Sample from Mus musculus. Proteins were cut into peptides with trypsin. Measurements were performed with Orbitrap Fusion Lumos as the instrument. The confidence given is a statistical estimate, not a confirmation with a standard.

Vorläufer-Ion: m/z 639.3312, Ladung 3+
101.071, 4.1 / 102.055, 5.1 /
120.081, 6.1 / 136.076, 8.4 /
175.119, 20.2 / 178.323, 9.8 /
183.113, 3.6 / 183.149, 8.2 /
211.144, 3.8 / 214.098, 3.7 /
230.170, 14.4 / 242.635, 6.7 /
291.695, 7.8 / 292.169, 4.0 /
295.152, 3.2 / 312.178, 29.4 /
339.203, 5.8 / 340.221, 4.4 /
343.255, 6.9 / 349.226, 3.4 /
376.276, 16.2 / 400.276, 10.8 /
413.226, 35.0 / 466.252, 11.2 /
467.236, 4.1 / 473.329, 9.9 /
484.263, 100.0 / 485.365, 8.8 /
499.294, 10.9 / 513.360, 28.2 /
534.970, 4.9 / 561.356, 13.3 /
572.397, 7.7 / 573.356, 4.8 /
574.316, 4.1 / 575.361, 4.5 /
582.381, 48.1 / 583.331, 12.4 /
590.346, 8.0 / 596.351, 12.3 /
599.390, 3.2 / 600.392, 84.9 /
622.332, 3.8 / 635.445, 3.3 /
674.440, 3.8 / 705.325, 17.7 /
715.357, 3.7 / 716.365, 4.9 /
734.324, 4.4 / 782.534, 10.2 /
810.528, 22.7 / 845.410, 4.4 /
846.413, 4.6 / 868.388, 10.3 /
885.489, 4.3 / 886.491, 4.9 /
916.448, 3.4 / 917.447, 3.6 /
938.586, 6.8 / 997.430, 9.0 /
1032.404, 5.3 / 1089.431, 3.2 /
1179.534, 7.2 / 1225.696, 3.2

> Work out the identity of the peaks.
y1 +R = 175.119, y2 +H = 312.178, y3 +T = 413.226, y4 +A = 484.263, y4^2 = 242.635, y5 +V = 583.331, y5^2 = 292.169, y6 +C[Trioxidation] = 734.324, b1 +[TMT6plex]-L = 343.255, b2 +G = 400.276, b3 +L = 513.360, b4 +S = 600.392, b6 +PL = 810.528, b7 +Q = 938.586, y2-NH3 = 295.152, y4-H2O = 466.252, y4-NH3 = 467.236, y9-NH3 = 1089.431, b4-H2O = 582.381, a3 = 485.365, a4 = 572.397, a6 = 782.534, internal-PL-CO = 183.149, internal-PL = 211.144, internal-PLQ = 339.203, immonium Q = 101.071, immonium E = 102.055, cleaved tag = 230.170

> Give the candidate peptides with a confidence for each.
[TMT6plex]-LGLSPLQEDC[Trioxidation]VATHR (prob. 0.90)

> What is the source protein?
Hexokinase-2 (Hk2, O08528), residues 359 to 373.

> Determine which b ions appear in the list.
b1, b2, b3, b4, b6 and b7.

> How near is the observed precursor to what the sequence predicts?
Error in ppm: +2.4 (calculated m/z 639.3297).